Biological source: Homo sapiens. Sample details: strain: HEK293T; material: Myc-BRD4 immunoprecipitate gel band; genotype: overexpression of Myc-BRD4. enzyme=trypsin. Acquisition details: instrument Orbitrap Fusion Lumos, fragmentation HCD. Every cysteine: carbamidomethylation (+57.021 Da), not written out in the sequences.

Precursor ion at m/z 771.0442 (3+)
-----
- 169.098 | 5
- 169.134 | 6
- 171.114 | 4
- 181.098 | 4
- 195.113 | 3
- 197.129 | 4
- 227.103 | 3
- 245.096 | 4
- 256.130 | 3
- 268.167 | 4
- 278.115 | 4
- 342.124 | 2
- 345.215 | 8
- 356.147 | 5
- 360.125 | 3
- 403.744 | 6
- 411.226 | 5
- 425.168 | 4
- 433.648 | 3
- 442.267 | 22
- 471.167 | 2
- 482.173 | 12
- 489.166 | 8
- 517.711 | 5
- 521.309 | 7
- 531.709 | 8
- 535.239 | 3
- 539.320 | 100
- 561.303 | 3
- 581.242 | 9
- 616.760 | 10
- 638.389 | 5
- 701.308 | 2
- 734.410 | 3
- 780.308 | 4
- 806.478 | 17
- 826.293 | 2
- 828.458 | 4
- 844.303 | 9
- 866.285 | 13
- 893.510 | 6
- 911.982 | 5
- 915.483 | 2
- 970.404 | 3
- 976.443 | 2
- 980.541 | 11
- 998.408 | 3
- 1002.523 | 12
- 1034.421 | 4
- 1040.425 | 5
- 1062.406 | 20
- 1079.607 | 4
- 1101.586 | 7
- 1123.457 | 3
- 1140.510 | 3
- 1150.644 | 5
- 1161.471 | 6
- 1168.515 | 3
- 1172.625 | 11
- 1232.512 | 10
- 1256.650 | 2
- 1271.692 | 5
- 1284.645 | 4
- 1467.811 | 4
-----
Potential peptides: none found
Measured neutral mass: 2310.111 Da